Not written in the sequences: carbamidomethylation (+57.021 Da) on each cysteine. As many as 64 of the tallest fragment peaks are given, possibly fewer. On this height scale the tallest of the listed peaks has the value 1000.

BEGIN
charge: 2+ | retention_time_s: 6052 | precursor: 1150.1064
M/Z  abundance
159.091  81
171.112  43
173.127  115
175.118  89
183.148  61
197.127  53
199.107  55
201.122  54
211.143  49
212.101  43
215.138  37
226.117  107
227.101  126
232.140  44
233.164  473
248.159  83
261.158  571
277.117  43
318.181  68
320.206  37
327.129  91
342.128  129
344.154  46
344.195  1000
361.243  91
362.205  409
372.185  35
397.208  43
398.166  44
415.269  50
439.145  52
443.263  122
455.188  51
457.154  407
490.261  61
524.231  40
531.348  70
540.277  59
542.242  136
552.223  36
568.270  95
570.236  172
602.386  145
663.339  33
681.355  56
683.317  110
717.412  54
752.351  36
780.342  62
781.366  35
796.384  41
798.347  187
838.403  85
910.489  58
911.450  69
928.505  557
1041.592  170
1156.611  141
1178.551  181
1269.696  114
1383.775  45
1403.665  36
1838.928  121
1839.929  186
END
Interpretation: FITVPEDDIIDLPNDAGILTK 95%
Chemical formula: C104H167N23O35
Error: -0.5 ppm
Intensity explained: 77%
Bonds covered: 12 of 20
Protein: Uncharacterized protein (NITMOv2_1318, A0A0K2G9U9)
Residues: 47-67
Precursor neutral mass: 2298.198 Da
Stretches of unproven order: F1-I2, P5-I9, P13-N14, G17-I18, T20-K21
Marked peaks:
171.112 → internal GI
173.127 → internal TV-28
183.148 → internal LP-28
197.127 → internal VP
199.107 → internal PE-28
201.122 → internal TV
211.143 → internal LP
212.101 → internal PN
215.138 → internal IT
227.101 → internal PE
233.164 → a2
248.159 → y2
261.158 → b2
327.129 → internal PND
342.128 → internal PED
344.195 → b3-18
361.243 → y3
362.205 → b3
398.166 → internal PNDA
443.263 → b4-18
455.188 → internal PNDAG
457.154 → internal PEDD
531.348 → y5
568.270 → internal PNDAGI
570.236 → internal PEDDI
602.386 → y6
683.317 → internal PEDDII
717.412 → y7
910.489 → y9-18
911.450 → y17-17(2+)
928.505 → y9
1041.592 → y10
1156.611 → y11
1269.696 → y12
1838.928 → y17
1839.929 → y17 13C

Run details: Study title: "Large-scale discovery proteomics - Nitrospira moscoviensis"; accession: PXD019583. Origin (species): Nitrospira moscoviensis. Experimental condition: run type: fraction series; strain: M-1; genome: NZ_CP011801.1; material: cells; medium: NOB mineral salts medium with nitrite; setting: membrane bioreactor, steady state; extract: soluble protein fraction, high pH reversed-phase fractionated; fraction: high pH fraction 6. Proteolysis was carried out with trypsin. Source instrument: Q Exactive.